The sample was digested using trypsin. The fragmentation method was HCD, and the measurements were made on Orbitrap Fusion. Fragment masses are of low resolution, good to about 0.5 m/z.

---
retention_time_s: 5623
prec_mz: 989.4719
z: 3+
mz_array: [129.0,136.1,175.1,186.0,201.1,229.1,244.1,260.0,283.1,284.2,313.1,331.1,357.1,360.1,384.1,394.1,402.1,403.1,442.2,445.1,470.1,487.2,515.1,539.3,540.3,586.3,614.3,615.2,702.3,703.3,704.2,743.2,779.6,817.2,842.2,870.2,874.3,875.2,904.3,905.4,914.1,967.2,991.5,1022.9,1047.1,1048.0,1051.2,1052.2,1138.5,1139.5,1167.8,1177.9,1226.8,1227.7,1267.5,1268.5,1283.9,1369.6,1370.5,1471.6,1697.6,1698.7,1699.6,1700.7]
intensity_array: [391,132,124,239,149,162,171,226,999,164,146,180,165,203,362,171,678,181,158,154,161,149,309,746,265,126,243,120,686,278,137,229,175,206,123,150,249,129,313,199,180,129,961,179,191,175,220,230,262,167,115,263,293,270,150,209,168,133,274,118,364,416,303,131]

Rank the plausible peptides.
SGDAAIVEMIPGKPMCVESFSDYPPLGR
Probability correct: 99%
Competing matches: n/a

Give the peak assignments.
175.1 y1 +R, 442.2 y4 +PLG, 539.3 y5 +P, 702.3 y6 +Y, 817.2 y7 +D, 904.3 y8 +S, 1138.5 y10 +SF, 1267.5 y11 +E, 1697.6 y15, 1047.1 y19++, 1226.8 y22++ +VEM, 260.0 b3 +SGD, 331.1 b4 +A, 402.1 b5 +A, 515.1 b6 +I, 614.3 b7 +V, 743.2 b8 +E, 874.3 b9 +M, 313.1 b4-H2O, 384.1 b5-H2O, 1022.9 b20-H2O++, 487.2 a6, 136.1 immonium Y, 403.1 b5 iso1, 540.3 y5 iso1, 615.2 b7 iso1, 703.3 y6 iso1, 875.2 b9 iso1, 905.4 y8 iso1, 1139.5 y10 iso1, 1698.7 y15 iso1